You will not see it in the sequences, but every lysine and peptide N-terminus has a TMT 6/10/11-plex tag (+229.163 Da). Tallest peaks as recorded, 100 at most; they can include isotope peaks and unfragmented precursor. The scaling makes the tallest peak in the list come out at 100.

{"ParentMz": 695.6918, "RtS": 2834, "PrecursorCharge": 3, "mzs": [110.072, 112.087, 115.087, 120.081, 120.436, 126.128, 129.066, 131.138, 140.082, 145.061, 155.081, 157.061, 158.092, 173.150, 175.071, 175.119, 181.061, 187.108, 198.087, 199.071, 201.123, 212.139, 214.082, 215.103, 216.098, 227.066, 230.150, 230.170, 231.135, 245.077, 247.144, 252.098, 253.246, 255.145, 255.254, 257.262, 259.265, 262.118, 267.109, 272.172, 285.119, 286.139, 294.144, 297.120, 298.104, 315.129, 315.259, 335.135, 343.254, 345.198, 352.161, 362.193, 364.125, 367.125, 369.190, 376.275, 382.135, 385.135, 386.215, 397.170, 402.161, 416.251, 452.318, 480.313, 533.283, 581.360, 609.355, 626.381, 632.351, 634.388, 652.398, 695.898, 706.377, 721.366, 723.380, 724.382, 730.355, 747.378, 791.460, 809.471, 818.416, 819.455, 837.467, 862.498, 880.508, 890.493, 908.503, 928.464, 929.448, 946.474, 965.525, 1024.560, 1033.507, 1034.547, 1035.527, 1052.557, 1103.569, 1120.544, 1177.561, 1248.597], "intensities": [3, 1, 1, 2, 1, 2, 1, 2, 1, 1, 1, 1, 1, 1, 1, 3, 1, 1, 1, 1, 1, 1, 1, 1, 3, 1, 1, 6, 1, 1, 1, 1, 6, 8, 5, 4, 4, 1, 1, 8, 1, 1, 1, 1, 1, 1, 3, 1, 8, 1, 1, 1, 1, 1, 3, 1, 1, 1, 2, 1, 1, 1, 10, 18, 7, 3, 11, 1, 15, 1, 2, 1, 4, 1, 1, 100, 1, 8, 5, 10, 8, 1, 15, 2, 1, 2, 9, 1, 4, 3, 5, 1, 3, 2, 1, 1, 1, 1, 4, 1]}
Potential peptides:
1. LHEDLAGSSQADVFNPR | firm, 99%
PTMs: only the fixed ones
Chemical formula: C87[13C]4H142N25[15N]O30
Error: +2.2 ppm
Fragment assignments: {"175.119": "y1", "272.172": "y2", "386.215": "y3", "533.283": "y4", "632.351": "y5", "747.378": "y6", "818.416": "y7", "946.474": "y8", "1033.507": "y9", "1120.544": "y10", "1177.561": "y11", "1248.597": "y12", "343.254": "b1", "480.313": "b2", "609.355": "b3", "724.382": "b4", "837.467": "b5", "908.503": "b6", "965.525": "b7", "1052.557": "b8", "158.092": "y1-NH3", "255.145": "y2-NH3", "369.190": "y3-NH3", "730.355": "y6-NH3", "928.464": "y8-H2O", "929.448": "y8-NH3", "706.377": "b4-H2O", "819.455": "b5-H2O", "890.493": "b6-H2O", "1034.547": "b8-H2O", "315.259": "a1", "452.318": "a2", "581.360": "a3", "809.471": "a5", "880.508": "a6", "1024.560": "a8", "129.066": "internal-AG", "145.061": "internal-GS", "157.061": "internal-SS-H2O", "175.071": "internal-SS", "187.108": "internal-DV-CO", "198.087": "internal-SQ-H2O", "215.103": "internal-DV", "216.098": "internal-SQ", "227.066": "internal-ED-H2O", "245.077": "internal-ED", "247.144": "internal-VF", "262.118": "internal-FN", "267.109": "internal-HE", "286.139": "internal-ADV", "315.129": "internal-QAD", "364.125": "internal-HED-H2O", "382.135": "internal-HED", "402.161": "internal-SQAD", "110.072": "immonium H", "112.087": "immonium R-NH3", "120.081": "immonium F", "230.170": "whole tag", "126.128": "reporter ion", "131.138": "reporter ion"}

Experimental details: Taxonomy: Lathyrus oleraceus subsp. oleraceus. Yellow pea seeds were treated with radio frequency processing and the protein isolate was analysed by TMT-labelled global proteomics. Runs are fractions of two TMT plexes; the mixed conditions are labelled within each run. Recorded for this sample: material: seed protein isolate. Protease for the digest: trypsin. Instrument used: Q Exactive.